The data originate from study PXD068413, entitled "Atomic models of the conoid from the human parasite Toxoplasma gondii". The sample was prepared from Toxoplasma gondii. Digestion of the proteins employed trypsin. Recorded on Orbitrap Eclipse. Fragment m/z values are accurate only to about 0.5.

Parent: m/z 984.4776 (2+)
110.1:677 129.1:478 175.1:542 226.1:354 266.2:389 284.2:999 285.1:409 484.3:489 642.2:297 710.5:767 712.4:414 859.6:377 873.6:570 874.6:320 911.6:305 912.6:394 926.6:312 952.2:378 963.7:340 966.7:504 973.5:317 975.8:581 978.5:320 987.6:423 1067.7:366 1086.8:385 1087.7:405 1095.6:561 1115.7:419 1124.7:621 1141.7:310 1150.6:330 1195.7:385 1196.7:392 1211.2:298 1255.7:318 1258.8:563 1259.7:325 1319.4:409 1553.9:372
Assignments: 110.1 is imm. H, 129.1 is y1-H2O, 266.2 is y2-H2O, 284.2 is y2, 484.3 is y4, 642.2 is b7-H2O, 710.5 is y6, 712.4 is y12++, 873.6 is y7, 874.6 is y7 13C, 911.6 is b17++, 975.8 is prec-H2O++, 987.6 is y8, 1095.6 is b11, 1124.7 is y9, 1195.7 is y10, 1258.8 is b12, 1259.7 is b12 13C
Match: GGTSIEDIAHNYPESIHK
Match probability: 99%
Alternative assignments: none found
Modified residues: none
Formula: C85H130N24O30
Matched intensity: 53%
Backbone bonds with an ion: 9 of 17
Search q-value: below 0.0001
Protein: Succinate--CoA ligase [ADP-forming] subunit beta, mitochondrial (TGME49_309752, A0A125YHZ4)
Location: 217-234